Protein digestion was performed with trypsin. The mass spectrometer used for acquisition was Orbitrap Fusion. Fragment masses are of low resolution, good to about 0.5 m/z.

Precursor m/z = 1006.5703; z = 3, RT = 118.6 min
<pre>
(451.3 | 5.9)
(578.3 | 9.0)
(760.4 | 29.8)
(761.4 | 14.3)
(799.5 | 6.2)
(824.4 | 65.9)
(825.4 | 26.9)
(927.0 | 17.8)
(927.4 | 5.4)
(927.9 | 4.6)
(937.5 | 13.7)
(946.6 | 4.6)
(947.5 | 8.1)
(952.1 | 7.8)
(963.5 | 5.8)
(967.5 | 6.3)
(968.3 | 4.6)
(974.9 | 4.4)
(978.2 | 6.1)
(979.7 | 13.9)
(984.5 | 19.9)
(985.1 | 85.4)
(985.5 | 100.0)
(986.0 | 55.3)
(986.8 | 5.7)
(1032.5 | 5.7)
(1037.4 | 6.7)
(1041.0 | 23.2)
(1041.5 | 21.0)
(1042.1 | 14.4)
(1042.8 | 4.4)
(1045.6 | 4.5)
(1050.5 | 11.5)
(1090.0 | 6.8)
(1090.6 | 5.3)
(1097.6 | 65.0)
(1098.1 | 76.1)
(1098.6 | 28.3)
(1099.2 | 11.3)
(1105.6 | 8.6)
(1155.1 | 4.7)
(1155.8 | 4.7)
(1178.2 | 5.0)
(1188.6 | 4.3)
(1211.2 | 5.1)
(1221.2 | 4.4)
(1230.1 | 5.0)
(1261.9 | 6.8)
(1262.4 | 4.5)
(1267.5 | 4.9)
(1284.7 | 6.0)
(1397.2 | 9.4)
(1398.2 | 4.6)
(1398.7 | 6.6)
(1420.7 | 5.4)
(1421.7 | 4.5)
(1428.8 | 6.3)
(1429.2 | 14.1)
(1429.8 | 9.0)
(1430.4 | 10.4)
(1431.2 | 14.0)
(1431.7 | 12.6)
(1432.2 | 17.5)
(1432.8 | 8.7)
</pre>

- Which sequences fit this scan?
  [TMTpro]-SWPFNLEEIK[TMTpro]DLLPEM[Oxidation]K[TMTpro], confident

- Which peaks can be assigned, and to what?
  y1: 451.3
b2: 578.3
y8^2+: 799.5
y4: 824.4
y4 13C: 825.4
b10^2+: 927.0
y5: 937.5
b11^2+: 984.5
y11^2+: 985.5
b12^2+: 1041.0
y6: 1050.5
b13^2+: 1098.1
b9: 1420.7
b9 13C: 1421.7